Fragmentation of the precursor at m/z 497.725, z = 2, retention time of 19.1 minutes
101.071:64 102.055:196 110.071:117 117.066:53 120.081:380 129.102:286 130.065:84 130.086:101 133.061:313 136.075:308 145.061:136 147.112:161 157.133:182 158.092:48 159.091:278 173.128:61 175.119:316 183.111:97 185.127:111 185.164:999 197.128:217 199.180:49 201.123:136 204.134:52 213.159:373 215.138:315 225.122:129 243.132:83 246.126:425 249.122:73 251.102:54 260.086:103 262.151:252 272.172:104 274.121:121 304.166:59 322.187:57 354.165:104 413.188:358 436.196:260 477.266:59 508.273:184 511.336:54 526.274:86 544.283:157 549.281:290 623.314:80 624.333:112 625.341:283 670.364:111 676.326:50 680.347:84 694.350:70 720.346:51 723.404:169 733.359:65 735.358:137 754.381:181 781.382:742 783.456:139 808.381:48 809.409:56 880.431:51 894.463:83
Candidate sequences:
#1 SGDWIC[Carbamidomethyl]TR, 0.90
Matched intensity: 15% | Bond coverage: 5 of 7 | Stretches of unproven order: S1-G2, C6-T7
Fragment matches: 117.066 -> a2; 145.061 -> b2; 158.092 -> y1-17; 159.091 -> Imm-W; 175.119 -> y1; 260.086 -> b3; 436.196 -> y3; 549.281 -> y4; 735.358 -> y5

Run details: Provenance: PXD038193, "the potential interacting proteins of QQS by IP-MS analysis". The biological material was derived from Arabidopsis thaliana. Recorded for this sample: material: anthers; time: flower stage 12-15; genotype: wild type; extract: anti-FLAG immunoprecipitation. The proteins had been digested by trypsin. The instrument in this experiment was LTQ; ions were fragmented by HCD.